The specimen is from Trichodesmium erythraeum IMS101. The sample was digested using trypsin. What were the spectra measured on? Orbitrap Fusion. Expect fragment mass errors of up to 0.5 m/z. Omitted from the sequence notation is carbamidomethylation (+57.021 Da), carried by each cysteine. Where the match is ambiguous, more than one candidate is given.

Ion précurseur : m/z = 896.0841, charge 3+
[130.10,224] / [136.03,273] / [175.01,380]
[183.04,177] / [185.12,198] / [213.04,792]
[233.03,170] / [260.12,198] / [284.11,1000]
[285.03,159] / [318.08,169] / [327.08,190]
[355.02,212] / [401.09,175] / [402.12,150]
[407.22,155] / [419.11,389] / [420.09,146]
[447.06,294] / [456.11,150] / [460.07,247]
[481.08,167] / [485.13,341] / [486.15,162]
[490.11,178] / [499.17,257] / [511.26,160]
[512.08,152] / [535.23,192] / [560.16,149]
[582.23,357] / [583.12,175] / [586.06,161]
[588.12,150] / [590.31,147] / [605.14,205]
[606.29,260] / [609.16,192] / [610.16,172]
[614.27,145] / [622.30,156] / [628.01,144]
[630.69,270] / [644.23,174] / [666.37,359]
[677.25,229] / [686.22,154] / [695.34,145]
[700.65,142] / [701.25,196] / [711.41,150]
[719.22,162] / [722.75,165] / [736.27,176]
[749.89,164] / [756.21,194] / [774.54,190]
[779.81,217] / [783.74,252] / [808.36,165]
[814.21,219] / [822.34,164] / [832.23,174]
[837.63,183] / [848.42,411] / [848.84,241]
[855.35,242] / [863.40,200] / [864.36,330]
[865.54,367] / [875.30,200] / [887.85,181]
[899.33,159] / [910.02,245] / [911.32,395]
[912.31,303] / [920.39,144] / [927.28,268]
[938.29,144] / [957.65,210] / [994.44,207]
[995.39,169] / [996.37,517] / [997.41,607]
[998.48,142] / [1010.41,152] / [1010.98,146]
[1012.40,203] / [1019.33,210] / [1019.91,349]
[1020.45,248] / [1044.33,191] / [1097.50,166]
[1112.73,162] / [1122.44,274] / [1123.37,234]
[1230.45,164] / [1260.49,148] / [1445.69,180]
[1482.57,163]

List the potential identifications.
MAPDAYYTTDIGQHQMWAAQFLK [very strong]

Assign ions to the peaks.
260.12 (y2), 407.22 (y3), 535.23 (y4), 606.29 (y5), 677.25 (y6), 863.40 (y7), 994.44 (y8), 1122.44 (y9), 722.75 (y12++), 938.29 (y16++), 1019.91 (y17++), 130.10 (y1-NH3), 185.12 (b2-H2O), 175.01 (a2), 996.37 (b9-H2O or b17-H2O++), 136.03 (immonium Y), 1123.37 (y9 13C)

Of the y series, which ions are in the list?
y2, y3, y4, y5, y6, y7, y8, y9, y12, y16 and y17.